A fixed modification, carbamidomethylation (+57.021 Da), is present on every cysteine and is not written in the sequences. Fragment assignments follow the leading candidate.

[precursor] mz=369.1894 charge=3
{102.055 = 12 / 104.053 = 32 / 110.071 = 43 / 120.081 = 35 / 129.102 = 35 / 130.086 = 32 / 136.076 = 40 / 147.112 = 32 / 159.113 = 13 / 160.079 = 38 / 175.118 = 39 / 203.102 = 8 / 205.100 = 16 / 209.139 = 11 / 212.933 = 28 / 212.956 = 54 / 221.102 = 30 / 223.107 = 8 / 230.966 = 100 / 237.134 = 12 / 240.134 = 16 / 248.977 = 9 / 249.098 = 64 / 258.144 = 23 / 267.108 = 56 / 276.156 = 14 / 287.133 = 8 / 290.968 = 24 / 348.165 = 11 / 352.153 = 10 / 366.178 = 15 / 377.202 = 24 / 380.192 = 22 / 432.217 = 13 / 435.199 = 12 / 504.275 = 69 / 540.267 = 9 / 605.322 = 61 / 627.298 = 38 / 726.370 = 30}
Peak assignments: 147.112 -> y1, 276.156 -> y2, 377.202 -> y3, 540.267 -> y4, 627.298 -> y5, 726.370 -> y6, 432.217 -> y7^2+, 380.192 -> b3, 240.134 -> b4^2+, 129.102 -> y1-H2O, 130.086 -> y1-NH3, 258.144 -> y2-H2O, 348.165 -> internal EHV-H2O, 352.153 -> internal SYT, 366.178 -> internal EHV, 102.055 -> imm. E, 110.071 -> imm. H, 136.076 -> imm. Y
Best match: IEHVSYTEK [very strong]
Molecular formula: C49H76N12O17 | Calculated monoisotopic mass: 1104.5451 Da | Mass error: +1.1 ppm | Backbone bonds with an ion: 7 of 8 | Stretches of unproven order: I1-E2

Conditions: Proteins were cut into peptides with trypsin. Mass spectrometer: Orbitrap Fusion Lumos.